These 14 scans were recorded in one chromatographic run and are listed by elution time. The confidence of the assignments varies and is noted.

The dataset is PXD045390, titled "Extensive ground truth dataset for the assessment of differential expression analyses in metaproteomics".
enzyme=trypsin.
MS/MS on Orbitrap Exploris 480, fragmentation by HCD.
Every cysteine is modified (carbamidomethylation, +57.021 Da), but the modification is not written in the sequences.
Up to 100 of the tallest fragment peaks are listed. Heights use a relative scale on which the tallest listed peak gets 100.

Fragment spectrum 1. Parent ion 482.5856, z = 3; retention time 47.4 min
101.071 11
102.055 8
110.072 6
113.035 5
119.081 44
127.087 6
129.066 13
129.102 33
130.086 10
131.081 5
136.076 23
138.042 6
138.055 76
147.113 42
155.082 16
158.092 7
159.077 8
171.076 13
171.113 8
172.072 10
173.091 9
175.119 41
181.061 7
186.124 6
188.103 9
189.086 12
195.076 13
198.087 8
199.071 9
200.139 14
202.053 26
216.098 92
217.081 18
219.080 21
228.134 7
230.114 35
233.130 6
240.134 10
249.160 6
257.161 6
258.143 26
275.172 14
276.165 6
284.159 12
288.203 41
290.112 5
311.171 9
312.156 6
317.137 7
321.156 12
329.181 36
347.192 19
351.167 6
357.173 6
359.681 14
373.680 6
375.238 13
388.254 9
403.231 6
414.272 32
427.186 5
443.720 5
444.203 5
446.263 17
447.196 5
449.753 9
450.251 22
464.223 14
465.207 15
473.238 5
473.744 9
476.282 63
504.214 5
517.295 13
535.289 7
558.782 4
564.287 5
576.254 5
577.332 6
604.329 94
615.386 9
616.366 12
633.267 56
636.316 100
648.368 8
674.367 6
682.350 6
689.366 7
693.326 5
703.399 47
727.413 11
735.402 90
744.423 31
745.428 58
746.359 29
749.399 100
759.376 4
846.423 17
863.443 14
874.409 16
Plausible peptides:
- QSIDAEGKNVDIR as its M+1 isotope: almost certain
Formula: C59H101N19O23 | Precursor neutral mass: 1444.735 Da (M+1 peak)
Peak identities: 175.12 -> y1, 288.20 -> y2, 403.23 -> y3, 744.42 -> y6, 558.78 -> y10^2+, 216.10 -> b2, 329.18 -> b3, 444.20 -> b4, 158.09 -> y1-17, 727.41 -> y6-17, 198.09 -> b2-18, 199.07 -> b2-17, 311.17 -> b3-18, 312.16 -> b3-17, 427.19 -> b4-17, 101.07 -> a1, 188.10 -> a2, 102.06 -> immonium E, 745.43 -> y6 M+1

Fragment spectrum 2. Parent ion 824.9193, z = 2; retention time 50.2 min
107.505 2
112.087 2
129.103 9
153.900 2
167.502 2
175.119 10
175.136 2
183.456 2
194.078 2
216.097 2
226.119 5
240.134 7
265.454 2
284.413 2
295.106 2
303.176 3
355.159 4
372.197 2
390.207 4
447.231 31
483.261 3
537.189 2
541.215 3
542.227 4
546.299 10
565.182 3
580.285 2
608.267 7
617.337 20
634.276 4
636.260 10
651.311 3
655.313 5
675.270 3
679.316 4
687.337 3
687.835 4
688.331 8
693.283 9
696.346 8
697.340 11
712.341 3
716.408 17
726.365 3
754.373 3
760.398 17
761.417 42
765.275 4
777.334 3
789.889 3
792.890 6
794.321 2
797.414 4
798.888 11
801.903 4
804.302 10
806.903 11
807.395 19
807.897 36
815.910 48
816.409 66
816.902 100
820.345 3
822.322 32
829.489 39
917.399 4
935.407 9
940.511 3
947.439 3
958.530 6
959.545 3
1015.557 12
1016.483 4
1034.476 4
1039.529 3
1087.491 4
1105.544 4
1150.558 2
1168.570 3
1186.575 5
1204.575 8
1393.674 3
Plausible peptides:
- EKPQEGEIVAVGSGAR, carrying a sodium ion in place of a proton (+21.982 Da) at an undetermined site: highly likely
Protein match: Co-chaperonin GroES (groES, B5ZRD7) | Precursor neutral mass: 1647.824 Da
Peak identities: 175.12 -> y1, 303.18 -> y3, 390.21 -> y4, 447.23 -> y5, 546.30 -> y6, 617.34 -> y7, 716.41 -> y8, 829.49 -> y9, 958.53 -> y10, 1015.56 -> y11, 696.35 -> y14^2+, 760.40 -> y15^2+, 483.26 -> b4, 634.28 -> b5, 820.35 -> b7, 372.20 -> y4-18, 940.51 -> y10-18, 687.34 -> y14-18^2+, 687.84 -> y14-17^2+, 240.13 -> b2-18, 815.91 -> precursor-18^2+, 816.41 -> precursor-17^2+, 216.10 -> internal-SGA, 226.12 -> internal-PQ, 112.09 -> immonium R-17

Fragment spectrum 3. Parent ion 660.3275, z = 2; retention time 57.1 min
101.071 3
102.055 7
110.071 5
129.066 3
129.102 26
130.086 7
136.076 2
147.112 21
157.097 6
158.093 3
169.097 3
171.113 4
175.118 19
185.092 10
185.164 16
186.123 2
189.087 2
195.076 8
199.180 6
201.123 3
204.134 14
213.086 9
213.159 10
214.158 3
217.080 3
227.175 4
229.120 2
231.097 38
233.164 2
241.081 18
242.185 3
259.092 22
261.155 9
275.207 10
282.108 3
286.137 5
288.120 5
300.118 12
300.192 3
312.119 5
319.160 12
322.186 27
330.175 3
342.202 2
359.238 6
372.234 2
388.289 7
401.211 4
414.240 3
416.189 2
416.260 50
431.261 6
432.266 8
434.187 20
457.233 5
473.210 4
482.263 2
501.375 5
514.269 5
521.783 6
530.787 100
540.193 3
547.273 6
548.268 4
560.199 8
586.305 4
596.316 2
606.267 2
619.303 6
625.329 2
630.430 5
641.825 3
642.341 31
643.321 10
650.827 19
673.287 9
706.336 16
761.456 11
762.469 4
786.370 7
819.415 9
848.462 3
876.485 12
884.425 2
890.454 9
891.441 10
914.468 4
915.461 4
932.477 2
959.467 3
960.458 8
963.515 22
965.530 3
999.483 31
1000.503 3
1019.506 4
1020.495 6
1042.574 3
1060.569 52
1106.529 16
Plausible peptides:
- EEPSDMEILKK as its M+1 isotope: highly likely
Formula: C56H95N13O21S | Precursor neutral mass: 1318.640 Da (M+1 peak)
Peak identities: 147.11 -> y1, 275.21 -> y2, 388.29 -> y3, 501.38 -> y4, 761.46 -> y6, 876.49 -> y7, 963.52 -> y8, 482.26 -> y8^2+, 1060.57 -> y9, 530.79 -> y9^2+, 259.09 -> b2, 129.10 -> y1-18, 130.09 -> y1-17, 521.78 -> y9-18^2+, 586.31 -> y10-18^2+, 241.08 -> b2-18, 540.19 -> b5-18, 102.06 -> a1, 231.10 -> a2, 650.83 -> precursor-18^2+, 282.11 -> internal-PSD-18, 300.12 -> internal-PSD, 560.20 -> internal-PSDME, 673.29 -> internal-PSDMEI

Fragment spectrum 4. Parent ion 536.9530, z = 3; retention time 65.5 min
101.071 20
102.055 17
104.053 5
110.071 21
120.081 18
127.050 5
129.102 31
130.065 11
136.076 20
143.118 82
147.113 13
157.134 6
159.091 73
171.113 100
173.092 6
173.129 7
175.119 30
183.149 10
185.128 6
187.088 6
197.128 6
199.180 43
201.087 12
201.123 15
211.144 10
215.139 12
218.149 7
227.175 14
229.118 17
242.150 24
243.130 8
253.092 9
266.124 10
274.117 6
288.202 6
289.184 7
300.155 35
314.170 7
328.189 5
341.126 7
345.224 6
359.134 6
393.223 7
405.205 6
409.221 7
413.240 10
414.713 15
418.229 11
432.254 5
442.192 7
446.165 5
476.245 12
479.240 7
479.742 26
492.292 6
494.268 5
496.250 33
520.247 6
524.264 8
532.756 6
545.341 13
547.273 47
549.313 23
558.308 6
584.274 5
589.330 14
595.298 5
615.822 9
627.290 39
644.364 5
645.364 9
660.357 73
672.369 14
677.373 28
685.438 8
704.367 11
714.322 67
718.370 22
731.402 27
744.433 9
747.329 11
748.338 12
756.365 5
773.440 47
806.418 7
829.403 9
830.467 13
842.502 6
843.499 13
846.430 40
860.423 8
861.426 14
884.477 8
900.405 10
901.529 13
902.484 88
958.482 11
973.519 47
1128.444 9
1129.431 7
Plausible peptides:
- GAHLDAIRDN[Deamidated]GLSLR: more likely than not
Precursor neutral mass: 1607.837 Da
Peak identities: 175.12 -> y1, 288.20 -> y2, 545.34 -> y5, 660.36 -> y6, 558.31 -> y10^2+, 615.82 -> y11^2+, 672.37 -> y12^2+, 494.27 -> y13^3+, 266.12 -> b3, 532.76 -> b10^2+, 549.31 -> y10-18^2+, 409.22 -> b8-17^2+, 101.07 -> a2, 110.07 -> immonium H

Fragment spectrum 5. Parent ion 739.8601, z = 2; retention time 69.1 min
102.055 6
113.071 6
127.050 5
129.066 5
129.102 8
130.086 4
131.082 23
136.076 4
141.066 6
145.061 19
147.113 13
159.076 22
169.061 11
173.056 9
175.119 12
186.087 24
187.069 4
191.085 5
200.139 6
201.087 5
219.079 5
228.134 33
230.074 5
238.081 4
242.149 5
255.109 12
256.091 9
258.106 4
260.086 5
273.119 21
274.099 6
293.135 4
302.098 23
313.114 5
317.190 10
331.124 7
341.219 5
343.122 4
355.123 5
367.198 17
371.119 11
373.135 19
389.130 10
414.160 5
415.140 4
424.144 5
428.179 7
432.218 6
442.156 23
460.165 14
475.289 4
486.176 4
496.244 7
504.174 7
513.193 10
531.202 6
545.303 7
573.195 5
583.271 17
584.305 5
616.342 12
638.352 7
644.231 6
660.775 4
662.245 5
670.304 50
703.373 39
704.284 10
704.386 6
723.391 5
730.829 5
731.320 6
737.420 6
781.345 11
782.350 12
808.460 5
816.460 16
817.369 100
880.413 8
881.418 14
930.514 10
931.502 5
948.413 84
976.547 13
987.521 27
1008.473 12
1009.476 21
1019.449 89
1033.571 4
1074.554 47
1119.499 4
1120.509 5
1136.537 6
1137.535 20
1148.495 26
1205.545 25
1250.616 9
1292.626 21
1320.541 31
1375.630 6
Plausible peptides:
- GQSMSGNLSALDAAR as its M+1 isotope: almost certain
Formula: C58H100N20O23S | Precursor neutral mass: 1477.706 Da (M+1 peak)
Peak identities: 175.12 -> y1, 317.19 -> y3, 432.22 -> y4, 545.30 -> y5, 616.34 -> y6, 703.37 -> y7, 816.46 -> y8, 987.52 -> y10, 1074.55 -> y11, 1292.63 -> y13, 186.09 -> b2, 273.12 -> b3, 169.06 -> b2-17, 255.11 -> b3-18, 256.09 -> b3-17

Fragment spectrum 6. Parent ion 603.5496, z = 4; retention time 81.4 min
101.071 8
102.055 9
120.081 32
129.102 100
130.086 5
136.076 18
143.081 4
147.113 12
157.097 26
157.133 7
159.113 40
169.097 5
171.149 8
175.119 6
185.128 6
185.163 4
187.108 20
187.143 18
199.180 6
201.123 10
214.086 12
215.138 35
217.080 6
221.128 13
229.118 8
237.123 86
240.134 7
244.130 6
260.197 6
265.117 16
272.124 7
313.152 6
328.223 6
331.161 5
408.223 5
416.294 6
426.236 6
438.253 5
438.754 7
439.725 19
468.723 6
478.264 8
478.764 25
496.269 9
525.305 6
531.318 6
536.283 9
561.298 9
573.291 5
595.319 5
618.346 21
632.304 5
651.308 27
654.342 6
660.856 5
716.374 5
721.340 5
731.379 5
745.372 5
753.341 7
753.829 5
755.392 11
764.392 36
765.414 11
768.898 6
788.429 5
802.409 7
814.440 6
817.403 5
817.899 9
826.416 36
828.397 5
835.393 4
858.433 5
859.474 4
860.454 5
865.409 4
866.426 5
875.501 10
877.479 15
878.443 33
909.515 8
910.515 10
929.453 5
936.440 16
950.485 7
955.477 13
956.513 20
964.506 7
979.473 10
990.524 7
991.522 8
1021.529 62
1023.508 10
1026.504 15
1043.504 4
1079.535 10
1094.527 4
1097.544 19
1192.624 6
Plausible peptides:
- TYTDTSKGFQAIAAEATEYSKK as its M+1 isotope: highly likely
Formula: C106H164N26O38 | Precursor neutral mass: 2410.169 Da (M+1 peak)
Peak identities: 147.11 -> y1, 525.31 -> y4, 654.34 -> y5, 755.39 -> y6, 955.48 -> y8, 1026.50 -> y9, 1097.54 -> y10, 265.12 -> b2, 828.40 -> b16^2+, 129.10 -> y1-18, 130.09 -> y1-17, 1079.54 -> y10-18, 1192.62 -> y11-18, 237.12 -> a2, 272.12 -> internal-AAE, 101.07 -> immonium Q, 102.06 -> immonium E, 120.08 -> immonium F, 136.08 -> immonium Y

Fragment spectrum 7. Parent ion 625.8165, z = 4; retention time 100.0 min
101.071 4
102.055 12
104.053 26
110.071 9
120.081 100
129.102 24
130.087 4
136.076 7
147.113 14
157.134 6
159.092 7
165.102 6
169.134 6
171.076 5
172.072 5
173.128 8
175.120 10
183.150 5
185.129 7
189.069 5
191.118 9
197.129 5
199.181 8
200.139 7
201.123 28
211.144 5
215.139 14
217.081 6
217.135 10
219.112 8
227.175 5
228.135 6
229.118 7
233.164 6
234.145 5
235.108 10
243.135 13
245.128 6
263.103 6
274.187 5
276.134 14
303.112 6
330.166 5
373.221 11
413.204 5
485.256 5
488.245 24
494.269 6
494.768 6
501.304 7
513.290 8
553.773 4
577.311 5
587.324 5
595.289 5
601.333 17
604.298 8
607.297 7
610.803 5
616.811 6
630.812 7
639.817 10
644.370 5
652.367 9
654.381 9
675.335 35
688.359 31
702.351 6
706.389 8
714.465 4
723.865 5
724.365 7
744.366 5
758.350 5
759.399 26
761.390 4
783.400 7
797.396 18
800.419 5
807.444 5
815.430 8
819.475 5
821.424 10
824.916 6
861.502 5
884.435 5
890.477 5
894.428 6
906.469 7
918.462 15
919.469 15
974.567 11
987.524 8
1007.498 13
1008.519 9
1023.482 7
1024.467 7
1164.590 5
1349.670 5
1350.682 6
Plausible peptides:
- MRPDVAEGHITAAPFFASLDTPR as its M+1 isotope: almost certain
Formula: C111H171N31O33S | Protein match: Transcriptional regulator (pRL120447, Q1M417) | Precursor neutral mass: 2499.237 Da (M+1 peak)
Peak identities: 175.12 -> y1, 373.22 -> y3, 488.25 -> y4, 601.33 -> y5, 688.36 -> y6, 759.40 -> y7, 906.47 -> y8, 553.77 -> b10^2+, 604.30 -> b11^2+, 639.82 -> b12^2+, 1349.67 -> b13, 675.34 -> b13^2+, 723.87 -> b14^2+, 797.40 -> b15^2+, 595.29 -> b11-18^2+, 630.81 -> b12-18^2+, 330.17 -> internal-LDT, 102.06 -> immonium E, 104.05 -> immonium M, 110.07 -> immonium H, 120.08 -> immonium F, 724.37 -> b14^2+ M+1, 1350.68 -> b13 M+1

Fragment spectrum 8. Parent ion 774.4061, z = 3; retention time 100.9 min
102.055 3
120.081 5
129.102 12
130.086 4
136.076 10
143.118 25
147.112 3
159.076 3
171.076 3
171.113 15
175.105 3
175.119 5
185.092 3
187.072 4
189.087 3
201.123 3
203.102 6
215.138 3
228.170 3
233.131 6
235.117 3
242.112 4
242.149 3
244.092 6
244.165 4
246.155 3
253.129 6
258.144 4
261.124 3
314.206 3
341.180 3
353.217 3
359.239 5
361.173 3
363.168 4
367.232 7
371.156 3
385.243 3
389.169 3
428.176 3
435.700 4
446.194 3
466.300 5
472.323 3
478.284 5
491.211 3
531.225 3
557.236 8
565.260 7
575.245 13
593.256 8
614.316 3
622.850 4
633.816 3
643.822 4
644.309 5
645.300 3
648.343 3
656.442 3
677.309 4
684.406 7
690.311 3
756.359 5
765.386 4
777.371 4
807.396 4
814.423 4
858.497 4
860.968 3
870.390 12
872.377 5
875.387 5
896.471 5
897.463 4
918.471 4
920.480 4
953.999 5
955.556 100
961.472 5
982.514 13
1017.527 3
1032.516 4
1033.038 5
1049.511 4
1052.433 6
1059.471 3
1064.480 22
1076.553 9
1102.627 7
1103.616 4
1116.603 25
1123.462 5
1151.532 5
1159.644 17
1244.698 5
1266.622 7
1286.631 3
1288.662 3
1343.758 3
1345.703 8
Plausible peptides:
- LGSTGIGNGIAIPHAAIDAMTSPR as its M+1 isotope: more likely than not
- LGSTGIGN[Deamidated]GIAIPHAAIDAMTSPR: less likely
Precursor neutral mass: 2320.196 Da (M+1 peak)
Peak identities (top candidate): 175.12 -> y1, 961.47 -> y9, 1032.52 -> y10, 1266.62 -> y12, 633.82 -> y12^2+, 896.47 -> y18^2+, 171.11 -> b2, 258.14 -> b3, 644.31 -> y6-18, 645.30 -> y6-17, 341.18 -> b4-18, 143.12 -> a2

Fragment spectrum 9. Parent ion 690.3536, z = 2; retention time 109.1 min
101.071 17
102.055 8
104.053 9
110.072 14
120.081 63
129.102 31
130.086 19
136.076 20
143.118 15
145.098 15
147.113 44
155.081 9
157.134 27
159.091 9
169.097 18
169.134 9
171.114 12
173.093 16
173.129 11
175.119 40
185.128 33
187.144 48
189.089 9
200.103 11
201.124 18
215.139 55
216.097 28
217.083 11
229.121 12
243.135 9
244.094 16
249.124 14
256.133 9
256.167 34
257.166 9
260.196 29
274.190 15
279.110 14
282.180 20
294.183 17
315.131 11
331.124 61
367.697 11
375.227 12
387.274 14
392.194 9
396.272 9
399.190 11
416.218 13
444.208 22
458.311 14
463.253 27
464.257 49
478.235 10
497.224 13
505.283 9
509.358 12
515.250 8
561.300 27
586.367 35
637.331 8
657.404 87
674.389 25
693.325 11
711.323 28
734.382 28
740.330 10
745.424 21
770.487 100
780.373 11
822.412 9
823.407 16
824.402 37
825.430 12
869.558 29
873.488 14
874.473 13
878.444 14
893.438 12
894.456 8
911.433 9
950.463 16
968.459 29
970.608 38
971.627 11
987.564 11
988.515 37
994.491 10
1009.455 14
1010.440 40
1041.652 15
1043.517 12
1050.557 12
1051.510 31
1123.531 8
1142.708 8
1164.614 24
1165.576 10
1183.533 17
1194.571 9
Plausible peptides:
- LAAETSRSGETTR as its M+1 isotope: about even
Precursor neutral mass: 1378.693 Da (M+1 peak)
Peak identities: 175.12 -> y1, 893.44 -> y8, 994.49 -> y9, 1123.53 -> y10, 1194.57 -> y11, 185.13 -> b2, 256.17 -> b3, 157.13 -> a2, 102.06 -> immonium E

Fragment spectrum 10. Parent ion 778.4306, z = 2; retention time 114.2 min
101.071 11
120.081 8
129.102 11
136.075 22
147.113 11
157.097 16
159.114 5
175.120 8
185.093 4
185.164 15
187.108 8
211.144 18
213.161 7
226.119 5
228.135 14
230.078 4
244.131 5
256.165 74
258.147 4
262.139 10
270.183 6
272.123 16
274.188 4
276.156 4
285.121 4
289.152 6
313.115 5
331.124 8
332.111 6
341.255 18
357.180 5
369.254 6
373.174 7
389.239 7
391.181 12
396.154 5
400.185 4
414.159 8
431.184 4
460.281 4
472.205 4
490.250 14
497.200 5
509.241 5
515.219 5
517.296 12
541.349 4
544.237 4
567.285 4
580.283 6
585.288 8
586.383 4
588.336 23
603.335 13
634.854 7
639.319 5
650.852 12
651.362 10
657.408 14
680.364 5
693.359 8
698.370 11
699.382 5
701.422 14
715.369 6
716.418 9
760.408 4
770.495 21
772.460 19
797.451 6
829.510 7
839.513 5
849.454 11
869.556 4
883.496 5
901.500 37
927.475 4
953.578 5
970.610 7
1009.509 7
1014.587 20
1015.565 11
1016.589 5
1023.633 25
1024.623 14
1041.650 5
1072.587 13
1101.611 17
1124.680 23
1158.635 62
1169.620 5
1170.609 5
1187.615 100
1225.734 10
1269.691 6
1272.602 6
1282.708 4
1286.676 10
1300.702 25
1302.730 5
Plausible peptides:
- VGVIN[Deamidated]GGELLLVEDK: almost certain
Formula: C69H118N16O24 | Precursor neutral mass: 1554.847 Da
Peak identities: 147.11 -> y1, 262.14 -> y2, 391.18 -> y3, 490.25 -> y4, 603.34 -> y5, 716.42 -> y6, 1015.57 -> y9, 1072.59 -> y10, 1187.62 -> y11, 1300.70 -> y12, 650.85 -> y12^2+, 157.10 -> b2, 256.17 -> b3, 244.13 -> y2-18, 373.17 -> y3-18, 129.10 -> a2, 230.08 -> internal-N[Deamidated]GG, 270.18 -> internal-GVI

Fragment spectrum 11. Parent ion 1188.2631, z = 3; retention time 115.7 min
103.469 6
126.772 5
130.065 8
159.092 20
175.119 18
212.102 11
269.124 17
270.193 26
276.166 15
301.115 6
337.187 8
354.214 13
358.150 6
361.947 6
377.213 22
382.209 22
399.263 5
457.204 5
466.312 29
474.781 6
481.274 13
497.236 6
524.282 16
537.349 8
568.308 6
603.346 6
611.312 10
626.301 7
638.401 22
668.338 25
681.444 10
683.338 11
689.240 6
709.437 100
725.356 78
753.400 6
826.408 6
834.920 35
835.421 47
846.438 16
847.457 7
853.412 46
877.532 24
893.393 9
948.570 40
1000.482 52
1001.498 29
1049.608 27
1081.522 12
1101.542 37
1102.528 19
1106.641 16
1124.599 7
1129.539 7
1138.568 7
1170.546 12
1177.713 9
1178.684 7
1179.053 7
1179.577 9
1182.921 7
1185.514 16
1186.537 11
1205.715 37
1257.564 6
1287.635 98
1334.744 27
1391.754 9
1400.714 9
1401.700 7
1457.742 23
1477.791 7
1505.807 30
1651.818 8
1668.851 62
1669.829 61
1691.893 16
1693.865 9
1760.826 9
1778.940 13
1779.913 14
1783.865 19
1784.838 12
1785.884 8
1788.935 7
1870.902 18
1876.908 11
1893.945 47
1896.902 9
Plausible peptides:
- RLPVATAPAATGVEGNWSDPNGIVSTFQGGSFTTR as its M+1 isotope: highly likely
Formula: C156H241N45O51 | Precursor neutral mass: 3561.767 Da (M+1 peak)
Peak identities: 175.12 -> y1, 276.17 -> y2, 377.21 -> y3, 524.28 -> y4, 611.31 -> y5, 668.34 -> y6, 725.36 -> y7, 853.41 -> y8, 1000.48 -> y9, 1101.54 -> y10, 1287.64 -> y12, 1400.71 -> y13, 1457.74 -> y14, 1668.85 -> y16, 834.92 -> y16^2+, 1783.87 -> y17, 1870.90 -> y18, 1179.05 -> y22^2+, 270.19 -> b2, 466.31 -> b4, 537.35 -> b5, 638.40 -> b6, 709.44 -> b7, 877.53 -> b9, 948.57 -> b10, 474.78 -> b10^2+, 1049.61 -> b11, 1106.64 -> b12, 1205.72 -> b13, 603.35 -> b13^2+, 1334.74 -> b14, 1391.75 -> b15, 1505.81 -> b16, 753.40 -> b16^2+, 1691.89 -> b17, 846.44 -> b17^2+, 1778.94 -> b18, 1893.95 -> b19, 1081.52 -> b22^2+, 835.42 -> y8-18, 1170.55 -> y11-18, 1651.82 -> y16-17, 826.41 -> y16-17^2+, 1876.91 -> b19-17, 681.44 -> a7, 1177.71 -> a13, 212.10 -> internal-PN, 269.12 -> internal-PNG, 301.12 -> internal-EGN, 358.15 -> internal-GNW, 382.21 -> internal-PNGI, 481.27 -> internal-PNGIV, 568.31 -> internal-PNGIVS, 159.09 -> immonium W

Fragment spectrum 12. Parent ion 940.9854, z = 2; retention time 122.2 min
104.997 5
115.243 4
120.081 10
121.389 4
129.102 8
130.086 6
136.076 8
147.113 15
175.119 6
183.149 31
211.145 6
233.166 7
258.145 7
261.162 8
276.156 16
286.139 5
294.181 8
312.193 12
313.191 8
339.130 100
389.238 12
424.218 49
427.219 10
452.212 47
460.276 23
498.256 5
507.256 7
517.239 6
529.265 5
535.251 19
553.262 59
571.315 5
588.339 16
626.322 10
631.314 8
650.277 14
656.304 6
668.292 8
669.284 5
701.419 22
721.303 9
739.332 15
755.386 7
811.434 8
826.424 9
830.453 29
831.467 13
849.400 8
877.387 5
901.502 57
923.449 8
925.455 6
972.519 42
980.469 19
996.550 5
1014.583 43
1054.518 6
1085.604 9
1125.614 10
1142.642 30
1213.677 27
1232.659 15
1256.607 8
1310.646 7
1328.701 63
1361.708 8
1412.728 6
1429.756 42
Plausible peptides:
- SN[Ammonia-loss]GPLTDAQLAELQALEK: more likely than not
Precursor neutral mass: 1879.956 Da
Peak identities: 147.11 -> y1, 276.16 -> y2, 389.24 -> y3, 460.28 -> y4, 588.34 -> y5, 701.42 -> y6, 830.45 -> y7, 901.50 -> y8, 1014.58 -> y9, 1142.64 -> y10, 1213.68 -> y11, 1328.70 -> y12, 1429.76 -> y13, 339.13 -> b4, 452.21 -> b5, 553.26 -> b6, 668.29 -> b7, 739.33 -> b8, 980.47 -> b10, 129.10 -> y1-18, 130.09 -> y1-17, 258.15 -> y2-18, 571.32 -> y5-17, 1125.61 -> y10-17, 1412.73 -> y13-17, 811.43 -> y15-18^2+, 535.25 -> b6-18, 650.28 -> b7-18, 424.22 -> a5, 183.15 -> internal-PL-28, 211.15 -> internal-PL, 294.18 -> internal-PLT-18, 312.19 -> internal-PLT, 427.22 -> internal-PLTD, 498.26 -> internal-PLTDA

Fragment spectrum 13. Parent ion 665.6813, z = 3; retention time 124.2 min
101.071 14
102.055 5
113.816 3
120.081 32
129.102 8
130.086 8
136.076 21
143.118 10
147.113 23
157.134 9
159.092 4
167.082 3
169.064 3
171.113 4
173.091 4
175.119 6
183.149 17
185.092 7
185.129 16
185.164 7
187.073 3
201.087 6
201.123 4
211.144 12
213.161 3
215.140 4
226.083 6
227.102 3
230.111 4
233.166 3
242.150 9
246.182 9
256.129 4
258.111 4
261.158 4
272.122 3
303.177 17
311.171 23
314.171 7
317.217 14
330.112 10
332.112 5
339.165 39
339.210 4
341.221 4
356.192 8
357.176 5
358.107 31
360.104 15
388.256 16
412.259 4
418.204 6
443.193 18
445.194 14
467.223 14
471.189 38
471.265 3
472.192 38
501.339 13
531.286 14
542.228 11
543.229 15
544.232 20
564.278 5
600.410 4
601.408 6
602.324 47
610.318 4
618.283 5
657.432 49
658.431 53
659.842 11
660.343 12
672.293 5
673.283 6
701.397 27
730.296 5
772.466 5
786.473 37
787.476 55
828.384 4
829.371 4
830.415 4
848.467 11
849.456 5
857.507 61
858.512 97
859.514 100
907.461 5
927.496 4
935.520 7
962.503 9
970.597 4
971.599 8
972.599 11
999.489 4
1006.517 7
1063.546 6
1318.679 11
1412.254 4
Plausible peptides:
- AN[Ammonia-loss]GLQPLPSATNFVAIDAGR: more likely than not
- ANGLQ[Ammonia-loss]PLPSATNFVAIDAGR: less likely
Precursor neutral mass: 1994.022 Da
Peak identities (top candidate): 175.12 -> y1, 303.18 -> y3, 418.20 -> y4, 531.29 -> y5, 602.32 -> y6, 701.40 -> y7, 848.47 -> y8, 962.50 -> y9, 1063.55 -> y10, 1318.68 -> y13, 659.84 -> y13^2+, 226.08 -> b3, 339.17 -> b4, 467.22 -> b5, 564.28 -> b6, 660.34 -> b7-17, 311.17 -> a4, 101.07 -> immonium Q, 120.08 -> immonium F

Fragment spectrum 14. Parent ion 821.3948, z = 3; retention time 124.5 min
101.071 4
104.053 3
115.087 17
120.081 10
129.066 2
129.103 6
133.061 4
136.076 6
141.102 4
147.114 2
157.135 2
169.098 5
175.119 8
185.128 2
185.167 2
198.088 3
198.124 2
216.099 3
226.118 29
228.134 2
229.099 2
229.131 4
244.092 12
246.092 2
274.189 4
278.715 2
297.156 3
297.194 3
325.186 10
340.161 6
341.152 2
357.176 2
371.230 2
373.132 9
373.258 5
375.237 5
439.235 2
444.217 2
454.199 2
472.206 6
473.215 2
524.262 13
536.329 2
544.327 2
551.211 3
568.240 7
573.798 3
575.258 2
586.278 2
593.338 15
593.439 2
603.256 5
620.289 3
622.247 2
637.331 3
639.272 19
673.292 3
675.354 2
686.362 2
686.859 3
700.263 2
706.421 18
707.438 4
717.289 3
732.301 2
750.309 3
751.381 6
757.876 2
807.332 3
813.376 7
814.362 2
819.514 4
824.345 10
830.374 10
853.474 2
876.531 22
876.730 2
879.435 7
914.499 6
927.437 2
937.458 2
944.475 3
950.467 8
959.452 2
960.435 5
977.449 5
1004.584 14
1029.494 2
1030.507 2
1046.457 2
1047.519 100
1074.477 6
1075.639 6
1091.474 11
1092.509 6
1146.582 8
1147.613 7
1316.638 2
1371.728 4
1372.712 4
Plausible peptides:
- N[Deamidated]QEVMNLFNPQVPAQNFDSIR: highly likely
Formula: C107H164N30O35S | Precursor neutral mass: 2461.163 Da
Peak identities: 175.12 -> y1, 375.24 -> y3, 637.33 -> y5, 751.38 -> y6, 879.44 -> y7, 950.47 -> y8, 1047.52 -> y9, 524.26 -> y9^2+, 1146.58 -> y10, 573.80 -> y10^2+, 1371.73 -> y12, 686.36 -> y12^2+, 244.09 -> b2, 373.13 -> b3, 472.21 -> b4, 603.26 -> b5, 717.29 -> b6, 830.37 -> b7, 977.45 -> b8, 1091.47 -> b9, 1029.49 -> y9-18, 1030.51 -> y9-17, 454.20 -> b4-18, 700.26 -> b6-17, 1074.48 -> b9-17, 216.10 -> a2, 141.10 -> internal-PA-28, 169.10 -> internal-PA, 198.12 -> internal-PQ-28, 226.12 -> internal-PQ, 228.13 -> internal-NL, 246.09 -> internal-MN, 297.16 -> internal-PAQ, 325.19 -> internal-PQV, 340.16 -> internal-NPQ, 357.18 -> internal-QEV, 673.29 -> internal-PAQNFD, 101.07 -> immonium Q, 104.05 -> immonium M, 120.08 -> immonium F, 686.86 -> y12^2+ M+1